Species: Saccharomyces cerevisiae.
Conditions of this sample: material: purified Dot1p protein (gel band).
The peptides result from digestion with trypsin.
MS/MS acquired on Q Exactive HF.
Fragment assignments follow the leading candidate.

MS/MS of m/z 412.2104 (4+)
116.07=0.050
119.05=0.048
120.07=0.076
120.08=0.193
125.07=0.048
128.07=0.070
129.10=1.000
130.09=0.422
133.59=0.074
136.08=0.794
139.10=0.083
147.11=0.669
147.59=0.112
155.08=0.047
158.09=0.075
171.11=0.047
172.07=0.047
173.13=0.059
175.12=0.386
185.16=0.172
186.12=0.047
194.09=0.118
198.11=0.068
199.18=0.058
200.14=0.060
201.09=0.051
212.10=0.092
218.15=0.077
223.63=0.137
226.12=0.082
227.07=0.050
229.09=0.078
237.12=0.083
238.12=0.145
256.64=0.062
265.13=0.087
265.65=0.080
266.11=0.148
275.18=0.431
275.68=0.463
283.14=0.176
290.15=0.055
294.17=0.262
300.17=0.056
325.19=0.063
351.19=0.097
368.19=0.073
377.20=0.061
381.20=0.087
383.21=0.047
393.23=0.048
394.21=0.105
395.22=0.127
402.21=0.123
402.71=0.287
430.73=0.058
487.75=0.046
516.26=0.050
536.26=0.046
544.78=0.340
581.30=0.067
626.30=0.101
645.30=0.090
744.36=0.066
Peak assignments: Imm-Y at 136.08, b2^2 at 147.59, y1-17 at 158.09, y1 at 175.12, b3^2 at 198.11, y3^2 at 223.63, int(GGN) at 229.09, y2 at 290.15, b2 at 294.17, b3-18 at 377.20, y6^2 at 381.20, b3 at 395.22, y7^2 at 430.73, y8^2 at 487.75, y9^2 at 516.26, y10-17^2 at 536.26, y10^2 at 544.78, y11^2 at 626.30, y5-17 at 645.30, y6-17 at 744.36
Top hit: RHTYGGNVVTDRDR
Confidence in the match: 0.99
Lower-ranked matches: -
Modified residues: none | Elemental formula: C67H108N26O23 | Mass error: +2.7 ppm | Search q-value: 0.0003 | Protein match: Serine/threonine-protein kinase KIN4 (KIN4, Q01919) | Position in protein: 7-20 | Measured neutral mass: 1644.812 Da | Order taken from the database: R1-H2, V9-D11